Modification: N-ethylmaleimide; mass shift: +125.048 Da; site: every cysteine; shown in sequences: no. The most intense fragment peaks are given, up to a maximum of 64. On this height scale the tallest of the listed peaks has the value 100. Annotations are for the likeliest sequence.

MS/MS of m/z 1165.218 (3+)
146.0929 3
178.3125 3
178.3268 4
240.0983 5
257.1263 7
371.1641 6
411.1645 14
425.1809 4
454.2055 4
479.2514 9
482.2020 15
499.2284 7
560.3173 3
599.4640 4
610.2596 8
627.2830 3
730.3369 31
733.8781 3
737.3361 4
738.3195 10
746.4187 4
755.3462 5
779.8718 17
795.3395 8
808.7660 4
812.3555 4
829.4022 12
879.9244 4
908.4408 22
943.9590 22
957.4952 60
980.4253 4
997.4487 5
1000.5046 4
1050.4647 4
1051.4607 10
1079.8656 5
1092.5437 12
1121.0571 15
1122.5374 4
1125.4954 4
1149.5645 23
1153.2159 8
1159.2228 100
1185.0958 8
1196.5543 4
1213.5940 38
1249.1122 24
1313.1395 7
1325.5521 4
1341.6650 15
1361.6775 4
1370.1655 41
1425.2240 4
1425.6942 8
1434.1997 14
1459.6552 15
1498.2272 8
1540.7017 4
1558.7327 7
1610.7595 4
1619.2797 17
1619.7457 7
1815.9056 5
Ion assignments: 560.32 [y(4)]; 957.50 [y(7) +PNW]; 479.25 [y(7)²⁺]; 1459.66 [y(12)]; 730.34 [y(12)²⁺]; 1558.73 [y(13) +V]; 779.87 [y(13)²⁺]; 829.40 [y(14)²⁺ +V]; 879.92 [y(15)²⁺ +T]; 908.44 [y(16)²⁺ +G]; 943.96 [y(17)²⁺ +A]; 1000.50 [y(18)²⁺ +L]; 1092.54 [y(20)²⁺ +PS]; 1121.06 [y(21)²⁺ +G]; 1149.56 [y(22)²⁺ +G]; 1185.10 [y(23)²⁺ +A]; 1213.59 [y(24)²⁺ +G]; 1249.11 [y(25)²⁺ +A]; 1313.14 [y(26)²⁺ +Q]; 1341.67 [y(27)²⁺ +G]; 1370.17 [y(28)²⁺ +G]; 1434.20 [y(29)²⁺ +Q]; 1498.23 [y(30)²⁺ +Q]; 1619.28 [y(34)²⁺]; 1122.54 [y(35)³⁺ +Q]; 257.13 [b(2) +QQ]; 371.16 [b(4) +GG]; 499.23 [b(6) +GA]; 627.28 [b(7) +Q]; 755.35 [b(8) +Q]; 997.45 [b(11) +GGQ]; 1125.50 [b(13) +AG]; 1196.55 [b(14) +A]; 1425.69 [y(29)-NH3²⁺]; 1610.76 [y(34)-NH3²⁺]; 240.10 [b(2)-NH3]; 411.16 [b(5)-NH3]; 482.20 [b(6)-NH3]; 610.26 [b(7)-NH3]; 737.34 [b(8)-H2O]; 738.32 [b(8)-NH3]; 795.34 [b(9)-NH3]; 980.43 [b(11)-NH3]; 1050.46 [b(12)-H2O]; 1051.46 [b(12)-NH3]; 1159.22 [precursor-H2O³⁺]
Peptide call: QQGGGAQQGGQAGAGGPSLAGTVVGNESDPNWREQK
Confidence: 99%
Mods: none; Elemental formula: C143H225N49O54; Share of listed intensity explained: 90%; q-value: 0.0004; Stretches of unproven order: G5-A6, P17-S18, G25-D29, P30-W32, R33-K36

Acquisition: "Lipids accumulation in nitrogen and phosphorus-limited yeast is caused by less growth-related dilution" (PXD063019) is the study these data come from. Organisms in this study: Yarrowia lipolytica and Rhodotorula toruloides. Sample details: strain: IFO0880; material: cells; method: label-free data-dependent acquisition, Orbitrap Fusion Lumos. Digested with trypsin. Peptide fragmentation: HCD.